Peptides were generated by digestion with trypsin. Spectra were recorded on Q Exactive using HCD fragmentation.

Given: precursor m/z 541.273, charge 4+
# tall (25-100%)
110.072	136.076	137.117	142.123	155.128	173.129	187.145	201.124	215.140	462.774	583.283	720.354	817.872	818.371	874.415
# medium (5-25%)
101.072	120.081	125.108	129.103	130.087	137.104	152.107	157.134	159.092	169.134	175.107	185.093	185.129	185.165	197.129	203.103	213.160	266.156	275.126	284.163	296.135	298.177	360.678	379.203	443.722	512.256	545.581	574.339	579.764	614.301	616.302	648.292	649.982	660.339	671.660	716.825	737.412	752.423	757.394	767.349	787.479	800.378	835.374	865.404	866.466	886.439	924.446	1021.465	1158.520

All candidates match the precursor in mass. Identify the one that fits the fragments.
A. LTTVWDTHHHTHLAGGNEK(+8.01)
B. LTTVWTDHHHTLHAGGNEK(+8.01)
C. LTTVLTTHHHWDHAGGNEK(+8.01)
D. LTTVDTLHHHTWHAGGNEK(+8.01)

Option C.

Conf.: almost certain, 99%
Annotated peaks: 110.07 -> imm. H, 137.12 -> y_1-H2O, 155.13 -> y_1, 159.09 -> imm. W, 173.13 -> int. TV-CO, 175.11 -> int. TT-CO, 185.09 -> int. TT-H2O, 185.17 -> int. VL-CO, 187.15 -> a_2, 197.13 -> b_2-H2O, 201.12 -> int. TV, 203.10 -> int. TT, 213.16 -> int. VL, 215.14 -> b_2, 266.16 -> y_2-H2O, 275.13 -> int. HH, 298.18 -> b_3-H2O, 360.68 -> y_7(2+), 512.26 -> y_5, 545.58 -> y_14(3+), 579.76 -> y_10(2+), 616.30 -> y_16(3+), 648.29 -> y_11(2+), 649.98 -> y_17(3+), 716.83 -> y_12(2+), 720.35 -> y_7, 767.35 -> y_13(2+), 817.87 -> y_14(2+), 818.37 -> y_14(2+) iso1, 835.37 -> y_8, 865.40 -> y_15-H2O(2+), 874.42 -> y_15(2+), 1021.47 -> y_9, 1158.52 -> y_10